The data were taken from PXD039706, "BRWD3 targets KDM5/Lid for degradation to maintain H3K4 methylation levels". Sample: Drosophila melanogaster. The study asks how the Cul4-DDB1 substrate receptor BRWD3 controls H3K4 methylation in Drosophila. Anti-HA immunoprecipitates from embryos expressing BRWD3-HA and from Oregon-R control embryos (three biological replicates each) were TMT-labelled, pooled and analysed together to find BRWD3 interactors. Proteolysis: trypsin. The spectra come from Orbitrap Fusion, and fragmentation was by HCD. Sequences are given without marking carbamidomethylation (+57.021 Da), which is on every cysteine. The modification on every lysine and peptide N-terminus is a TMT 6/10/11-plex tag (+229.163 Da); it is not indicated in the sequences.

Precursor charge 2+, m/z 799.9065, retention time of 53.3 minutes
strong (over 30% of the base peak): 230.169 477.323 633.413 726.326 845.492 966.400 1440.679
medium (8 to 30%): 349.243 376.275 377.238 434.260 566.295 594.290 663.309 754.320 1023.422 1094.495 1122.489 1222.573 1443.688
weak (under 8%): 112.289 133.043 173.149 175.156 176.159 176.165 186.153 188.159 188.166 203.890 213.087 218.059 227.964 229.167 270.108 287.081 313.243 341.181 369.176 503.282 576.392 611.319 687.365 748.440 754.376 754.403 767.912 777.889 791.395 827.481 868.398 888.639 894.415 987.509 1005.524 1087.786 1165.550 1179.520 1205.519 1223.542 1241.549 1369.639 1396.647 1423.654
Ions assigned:
* 376.275 = y1 +K
* 477.323 = y2 +T
* 576.392 = y3 +V
* 633.413 = y4 +G
* 748.440 = y5 +D
* 845.492 = y6 +P
* 1005.524 = y7 +C
* 1165.550 = y8 +C
* 1222.573 = y9 +G
* 377.238 = b1 +F
* 434.260 = b2 +G
* 594.290 = b3 +C
* 754.320 = b4 +C
* 966.400 = b6 +PD
* 1023.422 = b7 +G
* 1122.489 = b8 +V
* 1223.542 = b9 +T
* 827.481 = y6-H2O
* 987.509 = y7-H2O
* 1205.519 = b9-H2O
* 349.243 = a1
* 566.295 = a3
* 726.326 = a4
* 1094.495 = a8
* 791.395 = p-NH3++
* 213.087 = int PD
* 218.059 = int GC
* 270.108 = int PDG
* 369.176 = int PDGV
* 133.043 = C(cam) immonium
* 230.169 = cleaved tag
Possible peptides:
1. FGCCPDGVTK	99%
Formula: C63[13C]8H113N15[15N]2O20S2
Calculated monoisotopic mass: 1597.7998 Da
Explained intensity: 77%
Bonds covered: 9 of 9
Source protein: Papilin (Ppn, Q868Z9)
Protein positions: 1583-1592
Taxon: Drosophila melanogaster
Precursor neutral mass: 1597.798 Da
Stretches of unproven order: none